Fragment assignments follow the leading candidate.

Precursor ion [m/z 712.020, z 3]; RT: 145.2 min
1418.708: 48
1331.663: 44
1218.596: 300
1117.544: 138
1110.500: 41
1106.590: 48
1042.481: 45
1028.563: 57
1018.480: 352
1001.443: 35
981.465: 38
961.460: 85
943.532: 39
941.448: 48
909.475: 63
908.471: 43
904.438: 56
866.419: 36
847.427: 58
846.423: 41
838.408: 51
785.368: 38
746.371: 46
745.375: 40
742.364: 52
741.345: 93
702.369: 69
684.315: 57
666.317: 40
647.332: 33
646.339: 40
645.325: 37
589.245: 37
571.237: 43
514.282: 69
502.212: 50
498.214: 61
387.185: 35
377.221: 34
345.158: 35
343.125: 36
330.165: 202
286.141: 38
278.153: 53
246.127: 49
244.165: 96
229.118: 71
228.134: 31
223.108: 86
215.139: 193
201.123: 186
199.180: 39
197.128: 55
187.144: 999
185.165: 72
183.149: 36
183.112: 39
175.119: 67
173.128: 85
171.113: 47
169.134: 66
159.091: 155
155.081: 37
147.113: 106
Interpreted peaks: {"y1": 147.11, "internal LG": 171.11, "internal SI-CO": 173.13, "internal SI-H2O": 183.11, "a2": 187.14, "b2-H2O": 197.13, "internal SI": 201.12, "b2": 215.14, "internal ID": 229.12, "y2": 278.15, "internal DLG": 286.14, "b3": 330.17, "y3": 377.22, "internal LGDT": 387.19, "y4": 514.28, "y5": 645.33, "y6": 746.37, "b8-H2O": 785.37, "y7": 847.43, "y8": 961.46, "y9-NH3": 1001.44, "y9": 1018.48, "y10": 1117.54, "y11": 1218.60, "y12": 1331.66, "y13": 1418.71}
Best match: TIDLGDTSITVGNTTMHVMK
Confidence: 99%
Mods: none | Bonds covered: 15 of 19 | Protein match: Fibronectin type III domain-containing protein 3B (FNDC3B, Q53EP0) | Position in protein: 904-923 | Measured neutral mass: 2133.038 Da | Residues the ladder does not order: T1-I2, L4-T7

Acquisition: This one is from Homo sapiens. Sample details: strain: OVISE; material: cultured cells; genotype: ARID1A mutant with tet-inducible wild-type ARID1A; treatment: vehicle (DMSO); time: 96 h; medium: RPMI 1640 with 10% fetal calf serum. Spectra were acquired by HCD fragmentation.